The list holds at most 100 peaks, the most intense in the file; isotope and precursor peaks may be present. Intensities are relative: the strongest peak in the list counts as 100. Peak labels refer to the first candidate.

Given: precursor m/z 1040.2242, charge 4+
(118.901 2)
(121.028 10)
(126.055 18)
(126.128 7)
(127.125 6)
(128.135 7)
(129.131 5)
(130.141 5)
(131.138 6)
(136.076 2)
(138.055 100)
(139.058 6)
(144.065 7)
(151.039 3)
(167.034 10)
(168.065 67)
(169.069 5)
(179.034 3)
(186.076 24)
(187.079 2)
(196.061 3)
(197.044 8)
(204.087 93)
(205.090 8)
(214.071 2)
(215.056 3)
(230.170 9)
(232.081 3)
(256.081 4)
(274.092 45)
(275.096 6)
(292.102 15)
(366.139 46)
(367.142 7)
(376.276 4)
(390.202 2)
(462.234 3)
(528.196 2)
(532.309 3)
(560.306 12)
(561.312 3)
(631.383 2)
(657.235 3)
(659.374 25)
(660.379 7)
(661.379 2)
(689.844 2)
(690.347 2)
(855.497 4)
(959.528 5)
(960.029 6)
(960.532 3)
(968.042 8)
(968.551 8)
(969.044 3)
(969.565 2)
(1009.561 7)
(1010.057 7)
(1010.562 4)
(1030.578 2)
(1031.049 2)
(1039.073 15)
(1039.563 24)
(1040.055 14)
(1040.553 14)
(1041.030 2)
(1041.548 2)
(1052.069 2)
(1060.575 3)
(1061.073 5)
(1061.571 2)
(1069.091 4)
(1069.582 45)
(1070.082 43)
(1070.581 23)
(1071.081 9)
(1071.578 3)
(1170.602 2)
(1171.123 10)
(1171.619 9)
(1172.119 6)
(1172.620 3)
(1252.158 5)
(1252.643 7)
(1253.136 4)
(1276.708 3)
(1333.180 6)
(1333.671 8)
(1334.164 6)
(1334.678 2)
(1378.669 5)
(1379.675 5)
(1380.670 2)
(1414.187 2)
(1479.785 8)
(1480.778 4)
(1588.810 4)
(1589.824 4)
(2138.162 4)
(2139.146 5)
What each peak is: ox HexNAc fragment 138.055 | ox HexNAc 204.087 | ox HexNAc-2H2O 168.065 | ox HexHexNAc 366.139 | Y1^2+ 1069.582 | Y1^2+ M+1 1070.082 | b4 659.374 | ox HexNAc-H2O 186.076 | Y1^2+ M+2 1070.581 | b3 560.306 | Y2^2+ 1171.123 | cleaved tag 230.170 | Y2^2+ M+1 1171.619 | Y1^2+ M+3 1071.081 | Y0^2+ 968.042 | Y4^2+ M+1 1333.671 | Y0^2+ M+1 968.551 | ox HexNAc M+1 205.090 | reporter 126.128 | ox HexHexNAc M+1 367.142 | b4 M+1 660.379 | ox HexNAc fragment 144.065 | reporter 128.135 | Y4^2+ 1333.180 | reporter 131.138 | Y2^2+ M+2 1172.119 | ox HexNAc fragment M+1 139.058 | reporter 127.125 | Y4^2+ M+2 1334.164 | Y3^2+ 1252.158 | reporter 129.131 | ox HexNAc-2H2O M+1 169.069 | reporter 130.141 | y1 376.276 | Y1 2138.162 | b6 855.497 | Y0^2+ M+2 969.044 | Y2^2+ M+3 1172.620 | b3 M+1 561.312 | a3 532.309 | y9 1276.708 | a4 631.383 | ox Hex2HexNAc 528.196 | Y5^2+ 1414.187 | imm(Y) 136.076 | b1 390.202 | b4 M+2 661.379 | ox HexNAc-H2O M+1 187.079
Suggested sequence: (+229.16)-C(+57.02)GLVPVLAENYNK(+229.16) carrying about 2223 Da of N-glycan of unsettled composition
Posterior probability: 90%

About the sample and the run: The sample comes from Homo sapiens. Sample conditions: run type: fraction series; material: synovial tissue; mixed groups: rheumatoid arthritis pools and osteoarthritis pools; extract: high pH reversed-phase peptide fraction. The digesting enzyme was trypsin. Spectra from Q Exactive, fragmentation method HCD.